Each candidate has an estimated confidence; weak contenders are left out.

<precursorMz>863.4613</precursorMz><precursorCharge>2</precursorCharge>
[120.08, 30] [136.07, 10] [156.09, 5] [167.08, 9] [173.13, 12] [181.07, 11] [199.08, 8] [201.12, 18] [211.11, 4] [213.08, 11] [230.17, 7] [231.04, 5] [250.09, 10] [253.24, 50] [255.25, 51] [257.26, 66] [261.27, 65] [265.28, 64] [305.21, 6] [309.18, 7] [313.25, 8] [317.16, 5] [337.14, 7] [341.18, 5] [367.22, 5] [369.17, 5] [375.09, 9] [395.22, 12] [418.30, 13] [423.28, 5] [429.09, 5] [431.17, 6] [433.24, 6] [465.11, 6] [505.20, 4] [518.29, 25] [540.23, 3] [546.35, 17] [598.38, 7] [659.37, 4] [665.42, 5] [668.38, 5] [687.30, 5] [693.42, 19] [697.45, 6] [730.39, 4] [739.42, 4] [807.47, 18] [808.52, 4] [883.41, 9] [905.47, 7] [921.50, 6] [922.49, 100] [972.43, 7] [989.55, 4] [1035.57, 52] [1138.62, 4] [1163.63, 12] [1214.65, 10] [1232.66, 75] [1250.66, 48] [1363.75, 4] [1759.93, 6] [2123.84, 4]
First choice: [TMTpro]-IQFNDLQSLLC[Carbamidomethyl]A
Certainty: confident
Alternative assignments: none
Calculated mass: 1724.9092 Da; Precursor mass error: -0.7 ppm; Matched intensity: 43%; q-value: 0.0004; Neutral mass: 1724.908 Da
Annotation: y2+ +C[Carbamidomethyl]A (250.09), b1+ +[TMTpro]-I (418.30), b2+ +Q (546.35), b3+ +F (693.42), b4+ +N (807.47), b5+ +D (922.49), b6+ +L (1035.57), b7+ +Q (1163.63), b8+ +S (1250.66), b9+ +L (1363.75), b5-NH3+ (905.47), b8-H2O+ (1232.66), internal SL-CO (173.13), internal SL (201.12), internal QFND (505.20), imm. F (120.08), whole tag (305.21)

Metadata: This sample is of Cricetulus griseus origin. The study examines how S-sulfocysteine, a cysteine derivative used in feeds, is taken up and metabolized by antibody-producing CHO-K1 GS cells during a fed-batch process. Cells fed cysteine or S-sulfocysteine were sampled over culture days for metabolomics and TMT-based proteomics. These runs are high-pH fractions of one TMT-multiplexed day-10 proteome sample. Experimental condition: run type: fraction series; strain: CHO-K1 GS; material: cells; extract: tryptic peptides, high pH reversed-phase fraction; fraction: fraction 4. Digested with trypsin. The mass spectrometer was timsTOF Pro.